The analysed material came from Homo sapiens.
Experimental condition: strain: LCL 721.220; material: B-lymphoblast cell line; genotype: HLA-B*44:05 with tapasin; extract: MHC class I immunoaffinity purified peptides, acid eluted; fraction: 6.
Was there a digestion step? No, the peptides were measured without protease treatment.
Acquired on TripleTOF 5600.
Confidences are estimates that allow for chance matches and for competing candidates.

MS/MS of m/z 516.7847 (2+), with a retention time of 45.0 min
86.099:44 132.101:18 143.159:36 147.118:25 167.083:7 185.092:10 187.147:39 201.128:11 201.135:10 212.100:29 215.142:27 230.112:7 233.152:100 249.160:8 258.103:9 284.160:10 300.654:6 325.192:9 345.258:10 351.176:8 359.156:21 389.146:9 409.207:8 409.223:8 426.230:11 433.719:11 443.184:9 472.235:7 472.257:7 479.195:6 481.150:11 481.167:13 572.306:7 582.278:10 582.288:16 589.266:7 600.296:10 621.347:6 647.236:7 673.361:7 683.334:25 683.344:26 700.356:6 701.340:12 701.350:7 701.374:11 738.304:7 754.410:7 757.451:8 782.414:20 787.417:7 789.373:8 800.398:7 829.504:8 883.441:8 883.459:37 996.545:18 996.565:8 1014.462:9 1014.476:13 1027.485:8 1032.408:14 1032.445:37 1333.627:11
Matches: {"QETLQTVTI": "very strong"}
Mods: none | Chemical formula: C44H77N11O17 | Calculated mass: 1031.5499 Da | Precursor mass error: +4.8 ppm | Share of listed intensity explained: 38% | Source protein: Intercellular adhesion molecule 1 (ICAM1, P05362) | Protein's organism: Homo sapiens | Neutral mass: 1031.555 Da | Residues the ladder does not order: Q1-T3
Ion assignments: y1 at 132.101; y2 at 233.152; b3 at 359.156; b4 at 472.235; b5 at 600.296; b6 at 701.350; y2-H2O at 215.142; y7-H2O at 757.451; b5-H2O at 582.288; b6-H2O at 683.334; b7-H2O at 782.414; b8-H2O at 883.459; a2 at 230.112; a5 at 572.306; imm L/I at 86.099